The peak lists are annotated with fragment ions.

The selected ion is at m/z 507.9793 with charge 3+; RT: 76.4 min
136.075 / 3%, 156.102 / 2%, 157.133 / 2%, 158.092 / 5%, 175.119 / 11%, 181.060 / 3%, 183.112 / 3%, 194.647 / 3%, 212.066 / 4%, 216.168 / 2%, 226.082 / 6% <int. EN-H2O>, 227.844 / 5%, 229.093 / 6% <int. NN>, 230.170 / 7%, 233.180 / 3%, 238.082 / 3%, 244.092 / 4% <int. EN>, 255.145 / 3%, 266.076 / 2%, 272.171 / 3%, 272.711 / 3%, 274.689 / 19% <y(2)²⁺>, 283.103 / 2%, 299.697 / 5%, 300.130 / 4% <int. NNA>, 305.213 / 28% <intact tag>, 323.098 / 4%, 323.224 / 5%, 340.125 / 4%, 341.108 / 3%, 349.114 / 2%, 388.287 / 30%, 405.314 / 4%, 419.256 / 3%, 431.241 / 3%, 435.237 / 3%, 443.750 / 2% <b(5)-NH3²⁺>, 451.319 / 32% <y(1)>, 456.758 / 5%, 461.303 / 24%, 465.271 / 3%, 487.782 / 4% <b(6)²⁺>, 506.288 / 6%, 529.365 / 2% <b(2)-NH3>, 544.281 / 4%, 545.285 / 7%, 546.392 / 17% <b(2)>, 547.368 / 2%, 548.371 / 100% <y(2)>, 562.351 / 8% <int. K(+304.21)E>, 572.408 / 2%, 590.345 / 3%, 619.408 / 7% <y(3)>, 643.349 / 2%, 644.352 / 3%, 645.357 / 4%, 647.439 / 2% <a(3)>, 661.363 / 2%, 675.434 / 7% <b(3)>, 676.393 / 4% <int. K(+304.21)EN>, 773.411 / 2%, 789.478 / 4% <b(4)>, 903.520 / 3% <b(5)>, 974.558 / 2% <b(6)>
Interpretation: LK(+304.21)ENNAPK(+304.21) (99%)
Modified residues: a TMTpro tag on K2 and a TMTpro tag on K8; Molecular formula: C55[13C]14H118N14[15N]4O19; Mass error: -0.7 ppm; Matched intensity: 56%; Backbone bonds with an ion: 6 of 7; Protein match: Mini-chromosome maintenance complex-binding protein (MCMBP, Q9BTE3); Protein's organism: Homo sapiens; Measured neutral mass: 1520.916 Da

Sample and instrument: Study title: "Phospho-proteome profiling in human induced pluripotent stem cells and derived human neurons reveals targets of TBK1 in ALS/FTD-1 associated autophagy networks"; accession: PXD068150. Biological source: Homo sapiens. Sample details: method: TMTpro 18-plex, Orbitrap HCD MS2. Cleavage enzyme: trypsin. The peptide ions were fragmented by HCD.